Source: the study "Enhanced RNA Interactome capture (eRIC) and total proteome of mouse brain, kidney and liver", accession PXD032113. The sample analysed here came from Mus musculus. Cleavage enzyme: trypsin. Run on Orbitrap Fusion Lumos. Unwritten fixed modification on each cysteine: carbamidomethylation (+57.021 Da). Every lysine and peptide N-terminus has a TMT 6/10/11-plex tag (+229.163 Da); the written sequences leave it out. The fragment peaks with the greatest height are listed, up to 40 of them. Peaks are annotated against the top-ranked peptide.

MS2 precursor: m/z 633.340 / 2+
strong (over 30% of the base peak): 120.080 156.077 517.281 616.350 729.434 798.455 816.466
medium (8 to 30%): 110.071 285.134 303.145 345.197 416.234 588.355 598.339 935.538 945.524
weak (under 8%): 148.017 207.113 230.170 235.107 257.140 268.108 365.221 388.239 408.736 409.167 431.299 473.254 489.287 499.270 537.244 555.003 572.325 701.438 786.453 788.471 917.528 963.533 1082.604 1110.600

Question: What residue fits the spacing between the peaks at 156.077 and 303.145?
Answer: gap=147.068; residue=phenylalanine (F); residue mass=147.068

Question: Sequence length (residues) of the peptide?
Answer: Length: 9 residues.

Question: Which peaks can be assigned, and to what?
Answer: y1 156.08, y2 303.15, y4 537.24, b1 345.20, b2 416.23, b3 517.28, b4 616.35, b5 729.43, b6 816.47, b7 963.53, b8 1110.60, y2-H2O 285.13, b3-H2O 499.27, b4-H2O 598.34, b6-H2O 798.46, b7-H2O 945.52, a2 388.24, a3 489.29, a4 588.36, a5 701.44, a6 788.47, a7 935.54, a8 1082.60, internal SF-CO 207.11, internal SF 235.11, immonium H 110.07, immonium F 120.08, tag ion 230.17

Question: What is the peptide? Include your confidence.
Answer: DATVLSFFH (99%)

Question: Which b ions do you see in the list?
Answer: b1, b2, b3, b4, b5, b6, b7 and b8.

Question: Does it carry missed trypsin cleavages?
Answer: Zero.